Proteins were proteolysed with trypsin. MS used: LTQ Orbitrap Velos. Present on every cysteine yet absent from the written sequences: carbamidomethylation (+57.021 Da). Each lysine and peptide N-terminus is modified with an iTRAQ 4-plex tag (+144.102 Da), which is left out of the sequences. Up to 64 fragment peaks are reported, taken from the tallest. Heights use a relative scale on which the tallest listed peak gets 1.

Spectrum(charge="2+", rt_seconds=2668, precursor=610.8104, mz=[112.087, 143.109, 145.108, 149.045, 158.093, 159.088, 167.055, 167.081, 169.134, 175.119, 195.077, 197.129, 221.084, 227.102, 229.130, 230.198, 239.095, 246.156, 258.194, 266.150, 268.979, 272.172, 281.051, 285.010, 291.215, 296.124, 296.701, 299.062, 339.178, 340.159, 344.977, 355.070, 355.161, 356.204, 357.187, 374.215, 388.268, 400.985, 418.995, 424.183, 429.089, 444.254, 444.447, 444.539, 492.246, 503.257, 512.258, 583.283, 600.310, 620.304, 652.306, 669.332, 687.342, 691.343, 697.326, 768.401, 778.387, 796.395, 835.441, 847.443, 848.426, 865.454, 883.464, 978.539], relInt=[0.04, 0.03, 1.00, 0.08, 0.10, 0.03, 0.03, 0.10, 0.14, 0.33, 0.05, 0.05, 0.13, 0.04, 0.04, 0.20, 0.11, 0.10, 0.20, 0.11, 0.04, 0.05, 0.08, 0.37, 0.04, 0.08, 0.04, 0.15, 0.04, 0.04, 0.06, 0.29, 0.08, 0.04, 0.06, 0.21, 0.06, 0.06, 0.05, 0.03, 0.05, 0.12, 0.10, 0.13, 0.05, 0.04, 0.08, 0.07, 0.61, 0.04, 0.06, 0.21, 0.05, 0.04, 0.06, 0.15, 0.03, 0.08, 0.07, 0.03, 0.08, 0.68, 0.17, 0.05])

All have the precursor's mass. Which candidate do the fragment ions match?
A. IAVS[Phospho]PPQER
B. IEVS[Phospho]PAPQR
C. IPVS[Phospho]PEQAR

The peptide is IPVS[Phospho]PEQAR (C). Ion matches (b and y): 2 for A, 2 for B and 6 for C.

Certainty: secure
Labelled peaks: y(1) = 175.119 | y(2) = 246.156 | y(3) = 374.215 | y(4) = 503.257 | y(5) = 600.310 | b(1) = 258.194 | y(1)-NH3 = 158.093 | y(2)-NH3 = 229.130 | y(3)-H2O = 356.204 | y(3)-NH3 = 357.187 | y(5)-NH3 = 583.283 | y(6)-H3PO4 = 669.332 | y(7)-H3PO4 = 768.401 | y(8)-H3PO4 = 865.454 | a(1) = 230.198 | int. PEQ = 355.161 | immonium R-NH3 = 112.087 | cleaved tag = 145.108